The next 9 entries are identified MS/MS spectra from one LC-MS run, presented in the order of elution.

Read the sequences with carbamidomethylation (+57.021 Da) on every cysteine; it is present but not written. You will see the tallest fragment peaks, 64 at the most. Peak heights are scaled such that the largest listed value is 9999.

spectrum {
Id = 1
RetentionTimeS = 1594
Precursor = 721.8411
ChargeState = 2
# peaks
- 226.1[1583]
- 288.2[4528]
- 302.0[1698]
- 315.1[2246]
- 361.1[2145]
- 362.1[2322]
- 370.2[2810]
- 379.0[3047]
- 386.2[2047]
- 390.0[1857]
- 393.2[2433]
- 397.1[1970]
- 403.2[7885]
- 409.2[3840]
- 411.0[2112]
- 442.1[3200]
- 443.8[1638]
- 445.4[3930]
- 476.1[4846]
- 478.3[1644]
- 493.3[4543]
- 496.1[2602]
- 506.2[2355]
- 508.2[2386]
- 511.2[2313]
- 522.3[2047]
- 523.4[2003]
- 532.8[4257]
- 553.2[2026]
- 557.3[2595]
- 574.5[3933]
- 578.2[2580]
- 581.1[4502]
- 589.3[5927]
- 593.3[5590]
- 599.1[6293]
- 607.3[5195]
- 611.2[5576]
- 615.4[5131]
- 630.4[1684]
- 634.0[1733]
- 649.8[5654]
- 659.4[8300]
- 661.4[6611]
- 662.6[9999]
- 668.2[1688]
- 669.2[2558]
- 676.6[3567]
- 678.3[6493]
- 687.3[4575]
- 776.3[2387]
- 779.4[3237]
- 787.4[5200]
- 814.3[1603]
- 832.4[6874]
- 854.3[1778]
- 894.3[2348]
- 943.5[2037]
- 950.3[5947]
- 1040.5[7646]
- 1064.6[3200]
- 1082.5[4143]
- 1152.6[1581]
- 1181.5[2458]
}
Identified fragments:
y3 361.1
y4 476.1
y8 832.4
y10 1040.5
y11^2+ 578.2
b2 288.2
b3 403.2
b5 611.2
b7 779.4
b10 1082.5
b11 1181.5
b3-NH3 386.2
b4-H2O 522.3
b5-H2O 593.3
Leading candidate: RMDHAPATSDVDK (prob. 0.99)
Backbone bonds with an ion: 7 of 12
Protein's organism: Leishmania donovani
Order not shown by the fragments: R1-M2, H4-A5, P6-A7, T8-S9, D12-K13

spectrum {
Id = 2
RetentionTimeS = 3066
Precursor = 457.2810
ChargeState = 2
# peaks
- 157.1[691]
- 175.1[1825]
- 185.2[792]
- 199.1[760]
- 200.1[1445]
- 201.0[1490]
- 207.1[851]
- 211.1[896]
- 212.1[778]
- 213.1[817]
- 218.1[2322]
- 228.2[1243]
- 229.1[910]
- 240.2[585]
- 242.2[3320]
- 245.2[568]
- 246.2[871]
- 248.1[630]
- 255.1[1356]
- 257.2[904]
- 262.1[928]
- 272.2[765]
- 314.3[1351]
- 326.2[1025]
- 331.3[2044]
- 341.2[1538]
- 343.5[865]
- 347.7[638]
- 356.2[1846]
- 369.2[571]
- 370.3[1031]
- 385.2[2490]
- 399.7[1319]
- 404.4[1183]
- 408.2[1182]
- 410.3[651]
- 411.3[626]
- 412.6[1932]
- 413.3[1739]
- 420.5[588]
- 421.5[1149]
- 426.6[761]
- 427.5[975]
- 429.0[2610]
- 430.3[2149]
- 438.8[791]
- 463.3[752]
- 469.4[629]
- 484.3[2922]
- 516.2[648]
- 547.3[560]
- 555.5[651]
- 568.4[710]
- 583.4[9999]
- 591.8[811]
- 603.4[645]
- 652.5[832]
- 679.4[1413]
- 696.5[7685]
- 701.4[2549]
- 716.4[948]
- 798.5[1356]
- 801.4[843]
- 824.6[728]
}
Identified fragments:
y2 218.1
y3 331.3
y4 430.3
b3 257.2
b4 314.3
b5 385.2
b6 484.3
b7 583.4
b8 696.5
b9 824.6
b3-NH3 240.2
b8-NH3 679.4
a7 555.5
b2 or y2-H2O 200.1
Leading candidate: KAGGAVVLQA (prob. 0.99)
Backbone bonds with an ion: 7 of 9
Protein's organism: Leishmania donovani
Order not shown by the fragments: K1-G3

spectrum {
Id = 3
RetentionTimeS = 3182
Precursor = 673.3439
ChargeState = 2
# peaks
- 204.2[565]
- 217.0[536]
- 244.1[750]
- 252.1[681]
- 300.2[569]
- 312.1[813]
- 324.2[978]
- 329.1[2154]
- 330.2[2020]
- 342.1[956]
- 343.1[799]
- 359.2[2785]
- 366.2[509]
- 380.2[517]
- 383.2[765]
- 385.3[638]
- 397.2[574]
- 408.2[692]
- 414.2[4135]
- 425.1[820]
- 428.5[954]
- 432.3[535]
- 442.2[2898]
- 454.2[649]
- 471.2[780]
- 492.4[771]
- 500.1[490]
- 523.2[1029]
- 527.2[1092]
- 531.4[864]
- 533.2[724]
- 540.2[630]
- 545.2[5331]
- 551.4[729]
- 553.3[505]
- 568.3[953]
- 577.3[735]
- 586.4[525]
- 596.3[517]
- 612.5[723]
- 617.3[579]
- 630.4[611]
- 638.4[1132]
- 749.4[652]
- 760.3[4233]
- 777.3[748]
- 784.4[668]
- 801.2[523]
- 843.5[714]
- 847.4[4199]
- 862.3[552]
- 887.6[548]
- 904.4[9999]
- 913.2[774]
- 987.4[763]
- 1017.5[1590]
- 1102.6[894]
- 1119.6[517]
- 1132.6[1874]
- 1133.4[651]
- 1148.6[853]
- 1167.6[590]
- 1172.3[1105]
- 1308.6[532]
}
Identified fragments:
y3 359.2
y5 545.2
y7 760.3
y8 847.4
y9 904.4
y10 1017.5
y11 1132.6
b3 329.1
b4 442.2
b6 586.4
b8 801.2
b10 987.4
y3-NH3 342.1
y5-H2O 527.2
b3-NH3 312.1
b4-NH3 425.1
b6-H2O 568.3
b8-NH3 784.4
a4 414.2
Leading candidate: VNDIGSSQGEAIR (prob. 0.99)
Backbone bonds with an ion: 7 of 12
Order not shown by the fragments: V1-N2, S7-Q8, G9-E10, A11-R13

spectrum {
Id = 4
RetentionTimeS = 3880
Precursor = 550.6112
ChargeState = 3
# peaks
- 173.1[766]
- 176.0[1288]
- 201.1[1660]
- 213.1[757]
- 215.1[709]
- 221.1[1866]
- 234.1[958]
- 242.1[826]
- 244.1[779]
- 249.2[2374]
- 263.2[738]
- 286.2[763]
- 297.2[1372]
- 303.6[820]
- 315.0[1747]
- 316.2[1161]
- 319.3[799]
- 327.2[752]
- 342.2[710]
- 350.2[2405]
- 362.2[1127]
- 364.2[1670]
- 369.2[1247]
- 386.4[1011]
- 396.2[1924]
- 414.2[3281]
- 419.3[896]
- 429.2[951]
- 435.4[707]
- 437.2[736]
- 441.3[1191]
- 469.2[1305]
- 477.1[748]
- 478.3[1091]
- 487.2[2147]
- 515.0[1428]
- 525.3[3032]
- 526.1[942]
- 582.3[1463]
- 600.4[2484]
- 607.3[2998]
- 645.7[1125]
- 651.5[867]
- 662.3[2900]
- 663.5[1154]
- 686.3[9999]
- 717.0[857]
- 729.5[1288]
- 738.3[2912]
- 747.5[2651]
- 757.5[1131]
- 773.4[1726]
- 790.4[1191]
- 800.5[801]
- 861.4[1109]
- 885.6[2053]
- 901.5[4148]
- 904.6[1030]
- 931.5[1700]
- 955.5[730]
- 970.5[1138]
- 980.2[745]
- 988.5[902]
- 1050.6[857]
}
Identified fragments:
y2 234.1
y3 362.2
y4 525.3
y4^2+ 263.2
y5 662.3
y6 790.4
y8 1050.6
b2 249.2
b3 350.2
b4 487.2
b5 600.4
b6 747.5
b8 988.5
y6-NH3 773.4
b4-H2O 469.2
b8-H2O 970.5
a2 221.1
b5-H2O or y9^2+ 582.3
y4 iso1 526.1
y5 iso1 663.5
Leading candidate: (pyro)-QHTHLFLQHYQSK (prob. 0.90)
Backbone bonds with an ion: 10 of 12
Order not shown by the fragments: Q1-H2, S12-K13

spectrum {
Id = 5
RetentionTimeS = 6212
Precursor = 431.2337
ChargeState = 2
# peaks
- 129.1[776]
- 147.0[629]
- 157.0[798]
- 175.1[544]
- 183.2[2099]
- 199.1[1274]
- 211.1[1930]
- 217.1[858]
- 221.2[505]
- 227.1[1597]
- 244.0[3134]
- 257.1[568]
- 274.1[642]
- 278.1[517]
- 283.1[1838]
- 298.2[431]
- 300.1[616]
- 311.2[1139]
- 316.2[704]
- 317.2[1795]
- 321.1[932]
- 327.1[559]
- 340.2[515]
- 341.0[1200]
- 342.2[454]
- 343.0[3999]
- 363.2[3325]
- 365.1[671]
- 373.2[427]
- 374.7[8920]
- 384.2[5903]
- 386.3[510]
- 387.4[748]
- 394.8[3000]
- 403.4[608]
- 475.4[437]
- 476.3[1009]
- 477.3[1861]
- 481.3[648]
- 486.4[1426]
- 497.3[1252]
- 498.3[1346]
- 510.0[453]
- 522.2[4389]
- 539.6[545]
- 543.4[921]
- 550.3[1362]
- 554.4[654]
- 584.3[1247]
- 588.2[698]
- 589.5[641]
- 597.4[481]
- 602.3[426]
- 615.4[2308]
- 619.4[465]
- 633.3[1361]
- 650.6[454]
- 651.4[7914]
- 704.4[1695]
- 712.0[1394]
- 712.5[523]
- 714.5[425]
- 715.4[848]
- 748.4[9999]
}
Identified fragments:
y1 147.0
y2 278.1
y4 522.2
y5 651.4
y6 748.4
y6^2+ 374.7
b2 211.1
b3 340.2
b5 584.3
b6 715.4
y1-H2O 129.1
y5-H2O 633.3
a2 183.2
Leading candidate: LPEFPMK (prob. 0.99)
Backbone bonds with an ion: 5 of 6
Protein's organism: Leishmania donovani
Order not shown by the fragments: F4-P5

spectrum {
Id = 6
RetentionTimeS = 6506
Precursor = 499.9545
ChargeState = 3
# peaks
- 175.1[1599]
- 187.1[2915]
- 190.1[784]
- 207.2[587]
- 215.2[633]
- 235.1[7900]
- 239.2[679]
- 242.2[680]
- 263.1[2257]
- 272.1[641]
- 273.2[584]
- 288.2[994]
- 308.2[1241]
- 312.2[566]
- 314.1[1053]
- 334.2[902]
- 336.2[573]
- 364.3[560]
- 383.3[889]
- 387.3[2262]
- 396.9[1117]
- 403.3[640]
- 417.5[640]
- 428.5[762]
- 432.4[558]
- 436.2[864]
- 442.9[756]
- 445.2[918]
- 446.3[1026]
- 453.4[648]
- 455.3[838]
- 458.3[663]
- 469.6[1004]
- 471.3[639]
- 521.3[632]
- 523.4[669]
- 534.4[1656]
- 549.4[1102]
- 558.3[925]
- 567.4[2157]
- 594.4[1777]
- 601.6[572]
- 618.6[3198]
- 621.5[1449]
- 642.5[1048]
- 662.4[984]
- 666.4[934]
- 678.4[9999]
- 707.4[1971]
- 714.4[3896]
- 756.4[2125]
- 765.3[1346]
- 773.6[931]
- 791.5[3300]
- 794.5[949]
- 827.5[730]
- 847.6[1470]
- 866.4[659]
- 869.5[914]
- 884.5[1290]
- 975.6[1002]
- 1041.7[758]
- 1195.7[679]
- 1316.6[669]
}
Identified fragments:
y1 175.1
y2 288.2
y3 387.3
y4 534.4
y5 621.5
y6 678.4
y7 791.5
y9 1041.7
y9^2+ 521.3
y11^2+ 618.6
b2 263.1
b5 594.4
b6 707.4
b12^2+ 662.4
a2 235.1
Leading candidate: YVGHHLIGSFVLR (prob. 0.99)
Backbone bonds with an ion: 10 of 12
Order not shown by the fragments: Y1-V2, G3-H4

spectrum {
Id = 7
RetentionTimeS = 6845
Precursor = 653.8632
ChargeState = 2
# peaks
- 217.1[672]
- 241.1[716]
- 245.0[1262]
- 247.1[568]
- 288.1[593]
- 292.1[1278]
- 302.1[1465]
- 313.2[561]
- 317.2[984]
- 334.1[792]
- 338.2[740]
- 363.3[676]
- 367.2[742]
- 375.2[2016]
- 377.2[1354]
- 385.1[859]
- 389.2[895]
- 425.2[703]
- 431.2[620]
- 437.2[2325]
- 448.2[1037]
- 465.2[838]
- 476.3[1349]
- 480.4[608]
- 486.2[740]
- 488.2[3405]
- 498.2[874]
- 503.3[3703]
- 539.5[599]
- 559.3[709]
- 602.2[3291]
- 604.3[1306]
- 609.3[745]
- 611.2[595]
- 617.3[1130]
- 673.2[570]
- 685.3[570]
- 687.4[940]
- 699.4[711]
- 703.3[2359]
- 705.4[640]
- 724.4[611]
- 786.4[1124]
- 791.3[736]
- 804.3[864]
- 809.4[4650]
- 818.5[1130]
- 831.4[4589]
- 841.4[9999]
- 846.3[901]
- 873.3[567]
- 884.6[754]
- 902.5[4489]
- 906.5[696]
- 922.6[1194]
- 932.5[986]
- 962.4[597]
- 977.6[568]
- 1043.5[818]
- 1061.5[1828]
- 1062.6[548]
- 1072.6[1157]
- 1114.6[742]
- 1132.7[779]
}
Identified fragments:
y2 288.1
y3 375.2
y4 503.3
y5 602.2
y6 703.3
y7 831.4
y8 902.5
y10 1072.6
b3 292.1
b5 476.3
b6 604.3
b7 705.4
b8 804.3
b9 932.5
b11 1132.7
y4-NH3 486.2
y6-H2O 685.3
y8-H2O 884.6
b2-H2O 217.1
b8-H2O 786.4
b11-H2O 1114.6
a4 377.2
a5 448.2
Leading candidate: AYGLAQTVQSIR (prob. 0.99)
Backbone bonds with an ion: 10 of 11
Protein's organism: Leishmania donovani
Order not shown by the fragments: A1-Y2

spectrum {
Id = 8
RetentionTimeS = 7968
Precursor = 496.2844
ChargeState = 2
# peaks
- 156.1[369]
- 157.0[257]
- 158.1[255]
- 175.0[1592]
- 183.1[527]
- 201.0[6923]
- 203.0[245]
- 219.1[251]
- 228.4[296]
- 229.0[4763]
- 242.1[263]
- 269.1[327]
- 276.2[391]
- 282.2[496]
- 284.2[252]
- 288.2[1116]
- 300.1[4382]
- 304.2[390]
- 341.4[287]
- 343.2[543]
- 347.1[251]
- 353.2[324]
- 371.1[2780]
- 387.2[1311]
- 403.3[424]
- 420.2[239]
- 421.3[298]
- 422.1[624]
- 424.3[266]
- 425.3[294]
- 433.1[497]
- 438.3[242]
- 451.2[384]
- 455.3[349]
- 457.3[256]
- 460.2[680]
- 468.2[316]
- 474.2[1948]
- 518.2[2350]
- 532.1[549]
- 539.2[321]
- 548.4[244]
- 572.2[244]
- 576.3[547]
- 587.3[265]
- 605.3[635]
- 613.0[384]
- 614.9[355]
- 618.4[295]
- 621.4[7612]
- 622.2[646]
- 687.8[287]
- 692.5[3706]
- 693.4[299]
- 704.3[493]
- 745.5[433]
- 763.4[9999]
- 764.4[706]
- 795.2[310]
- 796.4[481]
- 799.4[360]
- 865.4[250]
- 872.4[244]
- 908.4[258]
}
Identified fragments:
y1 175.0
y2 288.2
y3 387.2
y4 474.2
y5 621.4
y6 692.5
y7 763.4
b2 229.0
b3 300.1
b4 371.1
b5 518.2
b6 605.3
b7 704.3
y4-NH3 457.3
y7-H2O 745.5
b3-H2O 282.2
b4-H2O 353.2
b6-H2O 587.3
b8-H2O 799.4
a2 201.0
y5 iso1 622.2
y6 iso1 693.4
y7 iso1 764.4
Leading candidate: DIAAFSVIR (prob. 0.99)
Backbone bonds with an ion: 7 of 8
Protein's organism: Leishmania donovani
Order not shown by the fragments: D1-I2

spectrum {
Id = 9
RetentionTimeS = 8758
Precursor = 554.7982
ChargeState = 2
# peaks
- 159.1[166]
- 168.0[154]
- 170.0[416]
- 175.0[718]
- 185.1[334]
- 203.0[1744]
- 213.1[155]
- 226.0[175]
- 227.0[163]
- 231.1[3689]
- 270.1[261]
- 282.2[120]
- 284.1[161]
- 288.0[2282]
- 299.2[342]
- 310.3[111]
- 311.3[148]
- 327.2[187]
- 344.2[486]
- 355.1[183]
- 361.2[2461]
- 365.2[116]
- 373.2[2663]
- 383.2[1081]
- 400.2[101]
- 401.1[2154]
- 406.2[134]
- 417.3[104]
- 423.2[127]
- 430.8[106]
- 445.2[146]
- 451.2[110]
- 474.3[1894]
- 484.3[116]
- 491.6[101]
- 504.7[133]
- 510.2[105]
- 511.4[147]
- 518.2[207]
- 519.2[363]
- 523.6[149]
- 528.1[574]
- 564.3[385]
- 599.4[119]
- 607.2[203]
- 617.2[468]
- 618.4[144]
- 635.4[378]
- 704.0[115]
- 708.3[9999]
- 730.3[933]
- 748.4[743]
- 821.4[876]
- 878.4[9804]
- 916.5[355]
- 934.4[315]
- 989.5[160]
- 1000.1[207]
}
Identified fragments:
y1 175.0
y2 361.2
y3 474.3
y5 708.3
y6 821.4
y7 878.4
b2 231.1
b3 288.0
b4 401.1
b5 564.3
b6 635.4
b7 748.4
b8 934.4
y2-NH3 344.2
b3-H2O 270.1
b4-H2O 383.2
b6-H2O 617.2
b7-H2O 730.3
b8-H2O 916.5
a2 203.0
a4 373.2
a6 607.2
Leading candidate: TEGLYALWR (prob. 0.99)
Backbone bonds with an ion: 7 of 8
Order not shown by the fragments: T1-E2

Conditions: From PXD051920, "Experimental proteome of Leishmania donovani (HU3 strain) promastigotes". Species of origin: Leishmania donovani. Deep proteome profiling of Leishmania donovani HU3 promastigotes used for proteogenomic re-annotation of the genome, including new protein-coding genes, N-terminal extensions and post-translational modifications. A single cultured sample was digested by different procedures (S-Trap or in-gel, trypsin or chymotrypsin) and analysed by LC-MS/MS; there are no experimental groups. Mid-log promastigotes lysed in SDS/urea buffer; S-Trap trypsin digestion or short-run SDS-PAGE in-gel digestion with trypsin or chymotrypsin; C18 desalting; nanoLC (180 min gradient, C18) on LTQ-Orbitrap Velos Pro, top-20 DDA with dynamic exclusion. Digestion of the proteins employed trypsin. Instrument = LTQ Orbitrap Velos. The fragment scans are low resolution (about ±0.5 m/z).